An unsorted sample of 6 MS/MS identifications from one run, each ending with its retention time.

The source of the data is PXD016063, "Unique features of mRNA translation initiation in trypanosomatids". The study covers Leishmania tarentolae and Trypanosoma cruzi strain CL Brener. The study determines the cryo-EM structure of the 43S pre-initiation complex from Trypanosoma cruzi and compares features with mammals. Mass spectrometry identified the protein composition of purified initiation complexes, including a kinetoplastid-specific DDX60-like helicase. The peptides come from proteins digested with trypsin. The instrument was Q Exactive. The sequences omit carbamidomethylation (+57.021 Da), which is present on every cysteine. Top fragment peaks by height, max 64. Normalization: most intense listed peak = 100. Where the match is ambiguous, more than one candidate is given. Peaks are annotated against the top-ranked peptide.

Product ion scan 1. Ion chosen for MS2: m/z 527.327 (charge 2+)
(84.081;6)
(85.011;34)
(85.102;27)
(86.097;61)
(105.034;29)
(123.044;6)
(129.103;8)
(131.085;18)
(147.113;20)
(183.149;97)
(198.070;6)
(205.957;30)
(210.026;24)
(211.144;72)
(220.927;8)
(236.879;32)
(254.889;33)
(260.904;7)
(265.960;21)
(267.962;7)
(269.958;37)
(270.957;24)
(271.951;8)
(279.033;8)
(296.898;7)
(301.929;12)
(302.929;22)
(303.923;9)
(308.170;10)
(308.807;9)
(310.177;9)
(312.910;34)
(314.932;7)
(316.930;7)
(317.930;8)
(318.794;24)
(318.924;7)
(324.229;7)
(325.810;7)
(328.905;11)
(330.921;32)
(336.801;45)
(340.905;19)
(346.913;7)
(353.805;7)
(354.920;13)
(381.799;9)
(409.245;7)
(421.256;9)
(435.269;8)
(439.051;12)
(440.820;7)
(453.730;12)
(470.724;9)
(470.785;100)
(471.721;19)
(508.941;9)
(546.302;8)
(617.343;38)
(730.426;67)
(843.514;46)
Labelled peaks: {"immonium K-NH3": 84.081, "immonium L/I": 86.097, "y1-H2O": 129.103, "y1": 147.113, "a2": 183.149, "b2": 211.144, "int. AHV": 308.170, "y2": 310.177, "b3": 324.229, "y3": 409.245, "int. IAHV": 421.256, "int. IIAH": 435.269, "y8++": 470.785, "y4": 546.302, "y5": 617.343, "y6": 730.426, "y7": 843.514}
Best hit: LPIIAHVYK, secure, 99%
Eluted at 77.2 min

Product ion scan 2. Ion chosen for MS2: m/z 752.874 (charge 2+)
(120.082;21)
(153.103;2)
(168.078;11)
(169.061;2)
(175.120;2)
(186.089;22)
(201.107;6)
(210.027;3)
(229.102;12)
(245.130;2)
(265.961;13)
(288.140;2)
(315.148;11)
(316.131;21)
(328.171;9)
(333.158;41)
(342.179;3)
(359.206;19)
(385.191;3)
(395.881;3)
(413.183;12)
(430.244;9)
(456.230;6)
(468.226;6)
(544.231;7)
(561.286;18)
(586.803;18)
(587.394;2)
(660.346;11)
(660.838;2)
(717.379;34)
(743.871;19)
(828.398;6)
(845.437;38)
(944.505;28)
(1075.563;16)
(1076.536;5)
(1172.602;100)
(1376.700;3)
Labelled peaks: {"immonium F": 120.082, "b2-H2O": 168.078, "b2-NH3": 169.061, "y1": 175.120, "b2": 186.089, "int. PM-CO": 201.107, "int. PM": 229.102, "int. FP": 245.130, "int. GVM": 288.140, "b3-H2O": 315.148, "b3-NH3": 316.131, "int. PMV": 328.171, "b3": 333.158, "y3-NH3": 342.179, "y3": 359.206, "b4-NH3": 413.183, "y4": 430.244, "int. PMVQ": 456.230, "b5-NH3": 544.231, "y5": 561.286, "y11++": 586.803, "y7": 717.379, "prec-H2O++": 743.871, "y8": 845.437, "y9": 944.505, "y11": 1172.602, "y13": 1376.700}
Best hit: QGFPMVQGVMAPSR, secure, 99%
Eluted at 109.5 min

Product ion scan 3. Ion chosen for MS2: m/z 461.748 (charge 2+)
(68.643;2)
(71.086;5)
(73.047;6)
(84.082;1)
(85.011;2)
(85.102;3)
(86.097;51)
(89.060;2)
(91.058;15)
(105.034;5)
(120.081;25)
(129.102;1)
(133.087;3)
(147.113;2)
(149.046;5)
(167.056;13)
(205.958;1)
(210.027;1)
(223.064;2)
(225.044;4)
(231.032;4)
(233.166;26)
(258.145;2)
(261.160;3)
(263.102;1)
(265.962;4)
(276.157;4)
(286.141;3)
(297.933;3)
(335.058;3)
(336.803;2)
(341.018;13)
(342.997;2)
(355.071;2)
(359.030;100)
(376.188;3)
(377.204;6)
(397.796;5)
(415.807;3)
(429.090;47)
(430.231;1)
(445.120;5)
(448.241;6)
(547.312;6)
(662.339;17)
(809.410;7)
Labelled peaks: {"immonium K-NH3": 84.082, "immonium L/I": 86.097, "immonium F": 120.081, "y1-H2O": 129.102, "y1": 147.113, "a2": 233.166, "y2-H2O": 258.145, "b2": 261.160, "y2": 276.157, "int. DVA": 286.141, "b3": 376.188, "y3": 377.204, "y4-H2O": 430.231, "y4": 448.241, "y5": 547.312, "y6": 662.339, "y7": 809.410}
Best hit: LFDVATEK, secure, 99%
Eluted at 71.0 min

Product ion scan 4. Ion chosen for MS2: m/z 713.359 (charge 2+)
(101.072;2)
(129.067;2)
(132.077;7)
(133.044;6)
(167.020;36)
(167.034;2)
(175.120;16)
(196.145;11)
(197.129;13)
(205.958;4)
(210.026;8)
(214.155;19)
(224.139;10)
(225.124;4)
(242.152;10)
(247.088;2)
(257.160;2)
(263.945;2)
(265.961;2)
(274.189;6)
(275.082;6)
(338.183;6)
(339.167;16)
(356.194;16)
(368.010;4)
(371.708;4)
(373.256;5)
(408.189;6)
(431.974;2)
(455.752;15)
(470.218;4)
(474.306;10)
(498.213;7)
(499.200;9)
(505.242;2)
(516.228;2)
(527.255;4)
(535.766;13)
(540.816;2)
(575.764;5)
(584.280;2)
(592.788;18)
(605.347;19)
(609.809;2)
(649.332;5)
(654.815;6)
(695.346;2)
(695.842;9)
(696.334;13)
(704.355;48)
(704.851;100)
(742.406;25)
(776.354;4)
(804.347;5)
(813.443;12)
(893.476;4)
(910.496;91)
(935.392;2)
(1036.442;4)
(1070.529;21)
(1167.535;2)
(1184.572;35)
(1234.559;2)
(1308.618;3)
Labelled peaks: {"a1": 101.072, "immonium C(cam)": 133.044, "y1": 175.120, "a2": 214.155, "b2-H2O": 224.139, "b2-NH3": 225.124, "b2": 242.152, "int. NC-CO": 247.088, "y2-NH3": 257.160, "y2": 274.189, "int. NC": 275.082, "b3-H2O": 338.183, "b3-NH3": 339.167, "b3": 356.194, "y6++": 371.708, "y3": 373.256, "y8++": 455.752, "y4": 474.306, "b4-H2O": 498.213, "b4-NH3": 499.200, "b4": 516.228, "y9-NH3++": 527.255, "y9++": 535.766, "y10-NH3++": 584.280, "y10++": 592.788, "y5": 605.347, "y11++": 649.332, "prec-H2O++": 704.355, "prec-NH3++": 704.851, "y6": 742.406, "b7-NH3": 804.347, "y7": 813.443, "y8-NH3": 893.476, "y8": 910.496, "b8-NH3": 935.392, "b9-NH3": 1036.442, "y9": 1070.529, "y10-NH3": 1167.535, "y10": 1184.572}
Best hit: QLNCPAHMTVVR, secure, 99%
Eluted at 58.7 min

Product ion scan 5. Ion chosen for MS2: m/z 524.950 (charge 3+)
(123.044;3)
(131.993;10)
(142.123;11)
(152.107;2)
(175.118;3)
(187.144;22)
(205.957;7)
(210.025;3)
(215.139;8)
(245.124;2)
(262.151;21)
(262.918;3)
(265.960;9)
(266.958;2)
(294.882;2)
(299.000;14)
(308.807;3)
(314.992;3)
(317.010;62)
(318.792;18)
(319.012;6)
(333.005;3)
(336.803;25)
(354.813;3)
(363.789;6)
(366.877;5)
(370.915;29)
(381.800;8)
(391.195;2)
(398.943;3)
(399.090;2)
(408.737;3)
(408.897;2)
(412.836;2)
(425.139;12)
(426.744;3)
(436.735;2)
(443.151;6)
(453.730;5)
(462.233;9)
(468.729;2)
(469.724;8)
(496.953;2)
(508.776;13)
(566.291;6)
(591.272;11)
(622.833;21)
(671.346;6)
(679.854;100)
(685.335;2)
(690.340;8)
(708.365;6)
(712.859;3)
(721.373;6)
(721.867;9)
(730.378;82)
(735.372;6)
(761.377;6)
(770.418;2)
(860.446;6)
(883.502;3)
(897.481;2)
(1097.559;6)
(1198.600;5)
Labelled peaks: {"y1": 175.118, "a2": 187.144, "b2": 215.139, "y2-NH3": 245.124, "y2": 262.151, "y3": 391.195, "y4": 462.233, "y9++": 508.776, "y10++": 566.291, "y5": 591.272, "y11++": 622.833, "y12-NH3++": 671.346, "y12++": 679.854, "y6": 690.340, "y13-H2O++": 721.373, "y13-NH3++": 721.867, "y13++": 730.378, "y7": 761.377, "y8": 860.446, "b8": 883.502}
Best hit: ITNLDRVAVEAESR, secure, 99%
Eluted at 79.1 min

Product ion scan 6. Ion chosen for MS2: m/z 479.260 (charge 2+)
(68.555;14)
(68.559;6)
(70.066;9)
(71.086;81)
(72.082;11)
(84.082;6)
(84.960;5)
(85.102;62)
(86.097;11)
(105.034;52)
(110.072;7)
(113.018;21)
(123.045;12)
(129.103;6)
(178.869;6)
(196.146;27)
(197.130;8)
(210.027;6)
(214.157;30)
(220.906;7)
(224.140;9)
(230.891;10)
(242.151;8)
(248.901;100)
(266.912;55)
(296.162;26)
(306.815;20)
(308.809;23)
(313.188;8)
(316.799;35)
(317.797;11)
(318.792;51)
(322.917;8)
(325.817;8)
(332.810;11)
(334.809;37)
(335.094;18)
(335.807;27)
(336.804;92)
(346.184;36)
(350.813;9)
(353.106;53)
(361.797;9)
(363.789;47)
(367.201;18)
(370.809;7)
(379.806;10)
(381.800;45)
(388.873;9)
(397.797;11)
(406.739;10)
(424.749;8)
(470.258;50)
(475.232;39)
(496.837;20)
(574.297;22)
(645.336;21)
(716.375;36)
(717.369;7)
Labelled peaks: {"immonium V": 72.082, "immonium L/I": 86.097, "a2": 214.157, "b2-H2O": 224.140, "b2": 242.151, "b3-NH3": 296.162, "b3": 313.188, "y4": 346.184, "b4-NH3": 367.201, "prec-H2O++": 470.258, "y5": 475.232, "y6": 574.297, "y7": 645.336, "y8": 716.375}
Best hit: QLAAVEGGGR, secure, 99%
Eluted at 36.2 min